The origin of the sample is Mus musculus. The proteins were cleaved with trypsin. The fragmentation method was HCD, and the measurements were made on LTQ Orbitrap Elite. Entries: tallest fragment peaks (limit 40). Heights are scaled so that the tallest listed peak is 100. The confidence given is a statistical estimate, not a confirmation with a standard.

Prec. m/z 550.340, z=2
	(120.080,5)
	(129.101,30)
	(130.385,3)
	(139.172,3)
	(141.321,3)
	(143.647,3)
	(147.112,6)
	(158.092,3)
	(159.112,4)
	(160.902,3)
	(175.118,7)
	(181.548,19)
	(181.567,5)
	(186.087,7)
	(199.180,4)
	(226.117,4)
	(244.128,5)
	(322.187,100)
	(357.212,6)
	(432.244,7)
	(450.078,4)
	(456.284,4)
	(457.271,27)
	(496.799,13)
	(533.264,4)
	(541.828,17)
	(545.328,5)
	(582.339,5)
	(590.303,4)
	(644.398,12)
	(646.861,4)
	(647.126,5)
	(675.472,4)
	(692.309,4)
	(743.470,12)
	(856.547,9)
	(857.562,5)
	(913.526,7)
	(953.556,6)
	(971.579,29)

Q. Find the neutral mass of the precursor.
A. The m/z less the proton mass (1.00728), all multiplied by 2, is 1098.665 Da.

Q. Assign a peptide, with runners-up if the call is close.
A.
  KDIVVLGVEK (99%)

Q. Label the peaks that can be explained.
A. {"147.11": "y(1)", "432.24": "y(4)", "545.33": "y(5)", "644.40": "y(6)", "743.47": "y(7)", "856.55": "y(8)", "971.58": "y(9)", "244.13": "b(2)", "357.21": "b(3)", "456.28": "b(4)", "953.56": "b(9)", "129.10": "y(1)-H2O", "226.12": "b(2)-H2O", "541.83": "precursor-NH3^2"}